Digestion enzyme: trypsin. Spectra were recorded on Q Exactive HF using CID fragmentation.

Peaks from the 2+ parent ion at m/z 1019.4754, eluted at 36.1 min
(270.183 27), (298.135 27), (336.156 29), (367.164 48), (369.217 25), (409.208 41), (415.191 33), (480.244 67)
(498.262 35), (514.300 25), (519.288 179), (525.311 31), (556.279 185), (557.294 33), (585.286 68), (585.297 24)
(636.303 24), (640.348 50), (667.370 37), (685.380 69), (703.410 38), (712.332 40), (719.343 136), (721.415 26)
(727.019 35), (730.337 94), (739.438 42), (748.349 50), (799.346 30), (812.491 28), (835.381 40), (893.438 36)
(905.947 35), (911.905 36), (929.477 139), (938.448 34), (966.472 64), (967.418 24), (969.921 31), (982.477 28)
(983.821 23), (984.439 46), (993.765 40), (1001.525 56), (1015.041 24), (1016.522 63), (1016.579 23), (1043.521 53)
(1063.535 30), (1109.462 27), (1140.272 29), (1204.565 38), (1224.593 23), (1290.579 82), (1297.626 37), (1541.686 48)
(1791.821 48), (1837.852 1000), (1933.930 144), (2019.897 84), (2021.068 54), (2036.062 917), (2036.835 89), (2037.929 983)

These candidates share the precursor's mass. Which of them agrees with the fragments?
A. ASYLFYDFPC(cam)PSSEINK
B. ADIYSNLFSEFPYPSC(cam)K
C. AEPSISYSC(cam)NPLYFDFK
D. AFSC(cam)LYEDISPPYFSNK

C, i.e. AEPSISYSC(cam)NPLYFDFK.

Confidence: 99%
Peaks accounted for: y3+ (409.21) | y4+ (556.28) | y5+ (719.34) | y7+ (929.48) | y8+ (1043.52) | y10+ (1290.58) | y15+ (1837.85) | b3+ (298.14) | b5+ (498.26) | b6+ (585.29) | b7+ (748.35) | b8+ (835.38) | b10+ (1109.46) | b4-H2O+ (367.16) | b5-H2O+ (480.24) | b7-H2O+ (730.34) | a6+ (557.29) | precursor+ (2037.93) | internal PLYFD (636.30)